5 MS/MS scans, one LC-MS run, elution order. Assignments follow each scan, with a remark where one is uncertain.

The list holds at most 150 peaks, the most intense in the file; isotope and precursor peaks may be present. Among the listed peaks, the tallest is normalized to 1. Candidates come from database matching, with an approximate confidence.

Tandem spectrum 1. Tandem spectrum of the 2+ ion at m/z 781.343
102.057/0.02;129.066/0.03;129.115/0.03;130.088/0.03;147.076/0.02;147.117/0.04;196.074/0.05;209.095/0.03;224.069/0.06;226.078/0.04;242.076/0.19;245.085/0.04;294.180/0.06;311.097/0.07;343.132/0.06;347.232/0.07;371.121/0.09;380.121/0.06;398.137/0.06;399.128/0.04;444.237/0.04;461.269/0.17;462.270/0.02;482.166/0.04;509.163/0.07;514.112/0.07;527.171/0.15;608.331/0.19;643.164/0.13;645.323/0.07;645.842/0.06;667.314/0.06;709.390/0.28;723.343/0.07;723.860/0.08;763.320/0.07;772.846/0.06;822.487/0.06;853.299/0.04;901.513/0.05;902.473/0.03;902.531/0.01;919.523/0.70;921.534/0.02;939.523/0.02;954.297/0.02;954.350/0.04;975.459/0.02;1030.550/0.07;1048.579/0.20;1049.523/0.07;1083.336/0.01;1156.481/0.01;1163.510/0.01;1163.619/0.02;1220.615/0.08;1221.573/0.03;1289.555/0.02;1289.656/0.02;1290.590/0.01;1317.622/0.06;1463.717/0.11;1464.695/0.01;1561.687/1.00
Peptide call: SSS(ph)GDEPLTFNSLK
Confidence: strong
Close rivals: SS(ph)SGDEPLTFNSLK - very weak; S(ph)SSGDEPLTFNSLK - very weak
Bond coverage: 9 of 13
Fragment assignments (best match): 1561.69 is parent, 919.52 is y8, 709.39 is y6, 1048.58 is y9, 608.33 is y5, 461.27 is y4, 643.16 is b6, 1220.62 is y11, 514.11 is b5, 1030.55 is y9-18, 645.32 is y12-98(2+), 347.23 is y3, 772.85 is parent-17(2+), 1317.62 is b13-98, 822.49 is y7, 901.51 is y8-18, 444.24 is y4-17, 954.35 is b9, 853.30 is b8, 130.09 is y1-17, 462.27 is y4 iso1, 147.08 is a2, 1163.62 is y10, 1289.66 is y12-98

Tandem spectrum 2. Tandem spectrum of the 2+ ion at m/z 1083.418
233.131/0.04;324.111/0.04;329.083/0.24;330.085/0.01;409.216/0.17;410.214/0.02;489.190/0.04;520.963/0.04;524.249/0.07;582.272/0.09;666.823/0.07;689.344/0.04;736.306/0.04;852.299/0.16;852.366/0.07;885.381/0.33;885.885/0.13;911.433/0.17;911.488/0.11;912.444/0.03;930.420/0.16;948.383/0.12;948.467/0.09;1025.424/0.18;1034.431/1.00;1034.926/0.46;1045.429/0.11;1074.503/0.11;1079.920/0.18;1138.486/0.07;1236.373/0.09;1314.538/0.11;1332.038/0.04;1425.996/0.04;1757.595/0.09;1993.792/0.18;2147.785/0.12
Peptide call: GDGS(ph)PSRDGPDDQMFDSFR
Confidence: strong
Bond coverage: 7 of 18
Fragment assignments: 1034.43 is parent-98(2+), 1034.93 is parent-98(2+) iso1, 885.38 is y15(2+), 1993.79 is y17, 409.22 is y3, 930.42 is y7, 852.30 is b8, 885.89 is y15(2+) iso1, 1045.43 is y8, 1314.54 is y11, 1757.60 is b16, 524.25 is y4

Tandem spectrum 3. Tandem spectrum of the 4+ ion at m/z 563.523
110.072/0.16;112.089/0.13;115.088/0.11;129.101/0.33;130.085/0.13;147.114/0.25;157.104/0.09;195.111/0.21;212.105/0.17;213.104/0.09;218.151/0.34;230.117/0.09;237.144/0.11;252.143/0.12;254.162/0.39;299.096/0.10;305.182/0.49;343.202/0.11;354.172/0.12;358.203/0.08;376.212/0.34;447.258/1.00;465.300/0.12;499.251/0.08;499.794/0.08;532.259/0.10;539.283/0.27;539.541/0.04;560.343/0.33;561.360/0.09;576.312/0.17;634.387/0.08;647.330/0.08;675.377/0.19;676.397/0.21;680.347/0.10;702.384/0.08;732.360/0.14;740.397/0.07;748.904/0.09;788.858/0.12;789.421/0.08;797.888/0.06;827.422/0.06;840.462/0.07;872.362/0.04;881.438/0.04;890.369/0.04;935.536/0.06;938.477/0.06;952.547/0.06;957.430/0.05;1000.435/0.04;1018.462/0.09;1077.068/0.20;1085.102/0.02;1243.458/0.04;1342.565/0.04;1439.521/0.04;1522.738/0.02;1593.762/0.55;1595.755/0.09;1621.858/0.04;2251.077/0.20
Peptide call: RPPPQQHRPS(ph)GGGSGDLAASAK
Confidence: weak
Close rivals: RPPPQQHRPSGGGS(ph)GDLAASAK - weak
Fragment assignments (best match): 447.26 is y5, 1593.76 is b16-98, 305.18 is y3, 254.16 is b2, 218.15 is y2, 560.34 is y6, 129.10 is y1-18, 539.28 is b9-17(2+), 147.11 is y1, 2251.08 is parent, 675.38 is y7, 110.07 is H immonium, 130.09 is y1-17, 112.09 is R-17 immonium, 788.86 is b15(2+), 358.20 is y4-18

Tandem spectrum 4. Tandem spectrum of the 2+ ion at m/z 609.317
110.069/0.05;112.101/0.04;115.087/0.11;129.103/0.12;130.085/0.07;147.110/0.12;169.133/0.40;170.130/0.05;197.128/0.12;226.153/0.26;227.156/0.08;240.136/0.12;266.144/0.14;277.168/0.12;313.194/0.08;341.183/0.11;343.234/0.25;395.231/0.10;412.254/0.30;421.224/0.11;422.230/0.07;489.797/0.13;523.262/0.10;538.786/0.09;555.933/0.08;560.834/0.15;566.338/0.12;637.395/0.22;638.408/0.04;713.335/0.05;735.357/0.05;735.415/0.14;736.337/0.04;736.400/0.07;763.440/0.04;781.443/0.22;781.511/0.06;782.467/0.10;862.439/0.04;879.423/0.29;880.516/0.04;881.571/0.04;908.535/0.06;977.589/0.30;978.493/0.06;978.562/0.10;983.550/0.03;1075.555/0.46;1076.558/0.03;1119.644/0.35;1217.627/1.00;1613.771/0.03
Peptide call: AAPVGSPKS(ph)PVK
Confidence: very strong
Bond coverage: 4 of 11
Fragment assignments: 1217.63 is parent, 1075.56 is y10, 977.59 is y10-98, 412.25 is y4-98, 879.42 is y8, 343.23 is y3, 781.44 is y8-98, 637.40 is y6-98, 240.14 is b3, 129.10 is y1-18, 115.09 is a2, 341.18 is int(PVGS), 130.09 is y1-17, 978.49 is y9, 880.52 is y9-98, 1076.56 is y10 iso1

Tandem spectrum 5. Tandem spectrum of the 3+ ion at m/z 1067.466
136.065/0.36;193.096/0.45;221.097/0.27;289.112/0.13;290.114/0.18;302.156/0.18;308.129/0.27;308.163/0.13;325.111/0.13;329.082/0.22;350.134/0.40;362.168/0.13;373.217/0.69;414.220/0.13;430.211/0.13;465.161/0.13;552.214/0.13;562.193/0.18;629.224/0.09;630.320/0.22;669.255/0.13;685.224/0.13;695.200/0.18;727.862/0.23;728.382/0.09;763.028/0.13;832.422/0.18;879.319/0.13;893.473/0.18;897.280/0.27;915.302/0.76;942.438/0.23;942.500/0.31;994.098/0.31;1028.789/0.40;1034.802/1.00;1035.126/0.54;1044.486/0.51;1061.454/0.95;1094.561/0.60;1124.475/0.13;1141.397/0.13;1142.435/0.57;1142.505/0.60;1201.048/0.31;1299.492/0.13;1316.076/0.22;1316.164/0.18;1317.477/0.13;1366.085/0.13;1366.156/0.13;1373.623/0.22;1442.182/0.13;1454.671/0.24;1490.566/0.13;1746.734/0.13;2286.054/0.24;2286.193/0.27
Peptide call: GYSFDDDDPFGTGPFKPSKPSTETSS(ph)PTR
Confidence: moderate
Close rivals: GYSFDDDDPFGTGPFKPSKPSTETS(ph)SPTR - very weak; GYSFDDDDPFGTGPFKPSKPSTET(ph)SSPTR - very weak
Fragment assignments (best match): 1034.80 is parent-98(3+), 1061.45 is parent-18(3+), 915.30 is b8, 373.22 is y3, 1094.56 is y21-98(2+), 1044.49 is y10-98, 193.10 is a2, 350.13 is int(SFD), 994.10 is y27(3+), 1201.05 is y22(2+), 308.13 is b3, 897.28 is b8-18, 1454.67 is y13, 2286.05 is y21, 942.44 is y17(2+), 630.32 is y6-98, 1316.08 is y24(2+), 1373.62 is y25(2+), 290.11 is b3-18, 893.47 is y17-98(2+), 465.16 is int(SFDD), 552.21 is b5-18, 1124.48 is y10-18, 1141.40 is b10-18, 1299.49 is b12-18, 1317.48 is b12, 1746.73 is b16

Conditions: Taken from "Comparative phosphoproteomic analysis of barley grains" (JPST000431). Sample details: organism: Hordeum vulgare; material: seed embryo; extract: phosphopeptide enrichment (HAMMOC). Digestion of the proteins employed trypsin. The mass spectrometer used for acquisition was TripleTOF 5600.